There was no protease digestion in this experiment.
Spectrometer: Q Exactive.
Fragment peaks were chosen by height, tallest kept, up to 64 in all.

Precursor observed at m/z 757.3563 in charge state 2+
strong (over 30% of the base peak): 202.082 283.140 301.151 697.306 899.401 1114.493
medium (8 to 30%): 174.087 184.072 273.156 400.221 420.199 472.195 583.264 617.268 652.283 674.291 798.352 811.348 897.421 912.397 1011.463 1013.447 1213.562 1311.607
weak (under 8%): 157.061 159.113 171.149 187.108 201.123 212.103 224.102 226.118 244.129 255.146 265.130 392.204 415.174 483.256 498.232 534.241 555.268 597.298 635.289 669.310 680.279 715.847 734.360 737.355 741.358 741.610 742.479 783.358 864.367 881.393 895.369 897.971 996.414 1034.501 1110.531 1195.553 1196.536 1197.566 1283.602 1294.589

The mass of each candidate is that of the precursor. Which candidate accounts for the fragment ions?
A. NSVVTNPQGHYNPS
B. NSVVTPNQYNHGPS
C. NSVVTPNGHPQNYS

A: NSVVTNPQGHYNPS.

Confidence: 99%
Peaks accounted for: y5 at 617.268, y6 at 674.291, y8 at 899.401, y9 at 1013.447, y10 at 1114.493, y11 at 1213.562, b2 at 202.082, b3 at 301.151, b4 at 400.221, b10 at 1034.501, b11 at 1197.566, b12 at 1311.607, y8-18 at 881.393, y9-17 at 996.414, y11-18 at 1195.553, y11-17 at 1196.536, b2-18 at 184.072, b3-18 at 283.140, b5-18 at 483.256, b6-18 at 597.298, b12-17 at 1294.589, a2 at 174.087, a3 at 273.156, internal-SV-28 at 159.113, internal-SV at 187.108, internal-VT at 201.123, internal-NP at 212.103, internal-PQ at 226.118, internal-HYN at 415.174, internal-PQGH at 420.199, internal-GHYN at 472.195, internal-PQGHY at 583.264, internal-PQGHYN at 697.306